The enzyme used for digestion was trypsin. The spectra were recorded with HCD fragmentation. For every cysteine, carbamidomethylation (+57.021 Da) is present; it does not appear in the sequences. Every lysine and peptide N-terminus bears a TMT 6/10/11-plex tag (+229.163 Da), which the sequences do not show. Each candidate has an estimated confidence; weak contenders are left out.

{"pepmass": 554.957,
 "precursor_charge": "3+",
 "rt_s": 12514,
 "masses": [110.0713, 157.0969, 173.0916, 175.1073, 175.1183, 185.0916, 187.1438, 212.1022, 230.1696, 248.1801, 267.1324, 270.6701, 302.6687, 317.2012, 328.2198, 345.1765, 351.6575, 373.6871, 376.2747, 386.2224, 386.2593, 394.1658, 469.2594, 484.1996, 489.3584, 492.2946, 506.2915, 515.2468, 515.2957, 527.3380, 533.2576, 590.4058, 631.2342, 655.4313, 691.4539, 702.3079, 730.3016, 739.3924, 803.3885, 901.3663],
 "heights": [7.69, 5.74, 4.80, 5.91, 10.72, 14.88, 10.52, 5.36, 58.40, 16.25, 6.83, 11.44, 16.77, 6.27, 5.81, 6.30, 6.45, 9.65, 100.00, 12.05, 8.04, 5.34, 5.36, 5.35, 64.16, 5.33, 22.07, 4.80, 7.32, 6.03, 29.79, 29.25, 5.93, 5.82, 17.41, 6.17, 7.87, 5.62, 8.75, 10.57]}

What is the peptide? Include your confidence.
  SS[Phospho]M[Oxidation]VGGGATTLK (highly likely, 95%)
  S[Phospho]SM[Oxidation]VGGGATTLK (less likely, 5%)
Too few site-determining ions to place the modification firmly.

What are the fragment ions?
VG internal: 157.0969
AT internal: 173.0916
cleaved tag: 230.1696
b1: 317.2012
y1: 376.2747
b2-H3PO4: 386.2224
b2: 484.1996
y2: 489.3584
b3-H3PO4: 533.2576
y3: 590.4058
b3: 631.2342
y4: 691.4539
a4: 702.3079
b4: 730.3016
b7-H3PO4: 803.3885
b7: 901.3663

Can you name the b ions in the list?
b1, b2, b3, b4 and b7.

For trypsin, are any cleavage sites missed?
No missed sites.

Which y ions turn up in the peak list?
y1, y2, y3 and y4.

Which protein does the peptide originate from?
Uncharacterized protein (CHLRE_09g390949v5, A8J199), residues 66 to 77.